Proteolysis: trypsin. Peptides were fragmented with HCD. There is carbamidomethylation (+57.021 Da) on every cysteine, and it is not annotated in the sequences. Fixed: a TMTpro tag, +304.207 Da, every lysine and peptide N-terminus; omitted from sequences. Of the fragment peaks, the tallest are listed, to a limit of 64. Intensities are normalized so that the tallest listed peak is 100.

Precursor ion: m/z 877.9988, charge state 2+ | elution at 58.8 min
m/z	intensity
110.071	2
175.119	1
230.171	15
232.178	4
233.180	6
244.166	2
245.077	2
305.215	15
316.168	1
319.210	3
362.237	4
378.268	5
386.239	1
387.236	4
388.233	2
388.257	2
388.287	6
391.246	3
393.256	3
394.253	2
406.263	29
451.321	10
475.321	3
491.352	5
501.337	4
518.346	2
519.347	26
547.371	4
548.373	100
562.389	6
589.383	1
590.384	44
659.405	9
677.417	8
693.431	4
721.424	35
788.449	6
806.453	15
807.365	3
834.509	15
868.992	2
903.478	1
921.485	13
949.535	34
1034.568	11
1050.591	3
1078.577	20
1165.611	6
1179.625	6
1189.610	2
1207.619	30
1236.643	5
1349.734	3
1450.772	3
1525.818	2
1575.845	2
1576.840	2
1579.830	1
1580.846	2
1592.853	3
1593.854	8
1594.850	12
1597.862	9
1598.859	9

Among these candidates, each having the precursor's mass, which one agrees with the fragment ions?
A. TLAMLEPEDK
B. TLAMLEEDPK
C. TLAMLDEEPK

It is C, TLAMLDEEPK. Count the b and y ions that match: 11 for A, 13 for B and 17 for C.

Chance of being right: 99%
Explained peaks: 245.08 [internal DE] | 305.22 [cleaved tag] | 316.17 [internal LAM] | 378.27 [a1] | 406.26 [b1] | 451.32 [y1] | 491.35 [a2] | 501.34 [b2-H2O] | 519.35 [b2] | 548.37 [y2] | 562.39 [a3] | 590.38 [b3] | 659.41 [y3-H2O] | 677.42 [y3] | 693.43 [a4] | 721.42 [b4] | 788.45 [y4-H2O] | 806.45 [y4] | 834.51 [b5] | 868.99 [parent-H2O++] | 903.48 [y5-H2O] | 921.49 [y5] | 949.54 [b6] | 1034.57 [y6] | 1078.58 [b7] | 1165.61 [y7] | 1179.63 [a8] | 1189.61 [b8-H2O] | 1207.62 [b8] | 1236.64 [y8] | 1349.73 [y9]